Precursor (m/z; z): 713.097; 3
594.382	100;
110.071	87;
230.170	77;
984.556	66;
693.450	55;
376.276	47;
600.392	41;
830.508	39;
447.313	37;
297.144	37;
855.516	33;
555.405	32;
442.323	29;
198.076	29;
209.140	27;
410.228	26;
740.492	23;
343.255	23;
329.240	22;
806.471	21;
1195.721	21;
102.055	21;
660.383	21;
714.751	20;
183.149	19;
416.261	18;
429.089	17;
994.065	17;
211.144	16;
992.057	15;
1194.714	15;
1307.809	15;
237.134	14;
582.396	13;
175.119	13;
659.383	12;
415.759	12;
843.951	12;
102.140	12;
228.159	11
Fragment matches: y1 +K(tmt) (376.28); y2 +A (447.31); y3 +F (594.38); y4 +V (693.45); y5 +H (830.51); y5++ (415.76); b1 +(tmt)-V (329.24); b2 +L (442.32); b3 +L (555.41); b5 +GQ (740.49); b6 +D (855.52); b7 +E (984.56); int PL-CO (183.15); int HV-CO (209.14); int PL (211.14); int HV (237.13); imm. E (102.06); imm. H (110.07); whole tag (230.17)
Top hit: (tmt)-VLLGQDEPLIHVFAK(tmt) - 99%
Modified residues: a TMT 6/10/11-plex tag on the N-terminus and a TMT 6/10/11-plex tag on K15 | Elemental formula: C95[13C]8H167N21[15N]2O25 | Calculated mass: 2136.2713 Da | Bond coverage: 11 of 14 | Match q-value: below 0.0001 | Measured neutral mass: 2136.269 Da | Order not fixed by the main ion series: G4-Q5, P8-I10

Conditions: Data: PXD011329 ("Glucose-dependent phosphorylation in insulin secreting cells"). The sample derives from Rattus norvegicus. Protease for the digest: trypsin. MS instrument: LTQ Orbitrap Elite.